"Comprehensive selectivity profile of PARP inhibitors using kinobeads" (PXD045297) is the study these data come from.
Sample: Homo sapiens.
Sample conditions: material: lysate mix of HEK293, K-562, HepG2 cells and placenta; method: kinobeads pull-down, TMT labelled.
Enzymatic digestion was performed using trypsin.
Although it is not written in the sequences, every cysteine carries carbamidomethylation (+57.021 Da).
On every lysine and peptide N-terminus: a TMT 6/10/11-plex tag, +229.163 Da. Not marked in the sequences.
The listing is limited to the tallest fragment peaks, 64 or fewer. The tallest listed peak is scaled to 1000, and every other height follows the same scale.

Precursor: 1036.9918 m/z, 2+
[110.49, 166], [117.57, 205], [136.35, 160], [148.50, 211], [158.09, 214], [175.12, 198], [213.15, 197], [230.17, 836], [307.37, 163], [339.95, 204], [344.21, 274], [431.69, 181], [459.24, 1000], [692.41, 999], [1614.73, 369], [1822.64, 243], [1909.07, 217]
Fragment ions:
175.12: y1
692.41: y6
1614.73: y13
344.21: b1
459.24: b2
158.09: y1-NH3
230.17: cleaved tag
Plausible peptides:
1. NDLTCCLCDFGLSLR | high
Modifications: only the fixed ones
Formula: C83[13C]4H142N23[15N]O28S3
Precursor error: -0.1 ppm
Intensity explained: 67%
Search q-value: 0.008
Source protein: TGF-beta receptor type-2 (TGFBR2, P37173)
Position in protein: 389-403
Taxon: Homo sapiens
Order taken from the database: L3-D9, F10-L14